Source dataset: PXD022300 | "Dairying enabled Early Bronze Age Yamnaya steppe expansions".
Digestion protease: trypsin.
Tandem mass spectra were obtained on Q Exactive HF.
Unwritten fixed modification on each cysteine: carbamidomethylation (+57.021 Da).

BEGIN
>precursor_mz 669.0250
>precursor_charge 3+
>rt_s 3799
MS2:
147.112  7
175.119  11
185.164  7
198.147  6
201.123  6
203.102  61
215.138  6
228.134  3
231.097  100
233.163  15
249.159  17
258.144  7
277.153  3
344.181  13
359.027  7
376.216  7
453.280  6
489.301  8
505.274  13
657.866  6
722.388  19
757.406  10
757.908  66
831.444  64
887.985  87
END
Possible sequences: {"TELFAELEREQGILTQK": "secure"}
Modifications: none
Molecular formula: C88H145N23O30
Mass error: +0.2 ppm
Share of listed intensity explained: 81%
Cleavages seen: 8 of 16
Observed mass: 2004.053 Da
Order not fixed by the main ion series: T1-E2, L7-I13, T15-Q16
Peaks accounted for:
b2	231.10
y15^2	887.99
y13^2	757.91
y14^2	831.44
a2	203.10
y12^2	722.39
b3	344.18
y4	489.30
y1	147.11
y3	376.22
y2-17	258.14
LT internal	215.14
y11^2	657.87